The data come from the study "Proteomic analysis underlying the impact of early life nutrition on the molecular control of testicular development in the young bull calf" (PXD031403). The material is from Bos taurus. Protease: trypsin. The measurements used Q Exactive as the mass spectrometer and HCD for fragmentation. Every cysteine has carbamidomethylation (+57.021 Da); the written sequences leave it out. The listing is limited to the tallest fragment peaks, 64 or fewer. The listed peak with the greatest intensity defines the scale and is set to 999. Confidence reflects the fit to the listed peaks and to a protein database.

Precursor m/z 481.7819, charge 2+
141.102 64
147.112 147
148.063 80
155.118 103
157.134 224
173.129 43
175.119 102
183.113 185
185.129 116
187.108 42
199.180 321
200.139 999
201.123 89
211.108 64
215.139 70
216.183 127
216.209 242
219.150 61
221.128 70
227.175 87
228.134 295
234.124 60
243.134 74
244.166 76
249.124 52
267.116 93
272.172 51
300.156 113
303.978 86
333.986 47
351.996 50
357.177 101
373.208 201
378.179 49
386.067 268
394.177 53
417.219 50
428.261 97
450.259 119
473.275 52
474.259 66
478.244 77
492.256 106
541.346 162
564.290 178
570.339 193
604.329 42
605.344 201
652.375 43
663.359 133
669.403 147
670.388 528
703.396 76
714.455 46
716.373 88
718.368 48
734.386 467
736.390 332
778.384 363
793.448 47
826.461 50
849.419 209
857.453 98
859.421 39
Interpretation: LLYVTPEK (confidence 45%); LIYVTPEK (confidence 45%)
These differ only by I and L, which have the same mass.
Assigned peaks under the best match: 147.112 y1, 199.180 a2, 227.175 b2, 373.208 y3, 473.275 parent-NH3++, 474.259 y4, 669.403 b6-H2O, 718.368 y6-H2O, 736.390 y6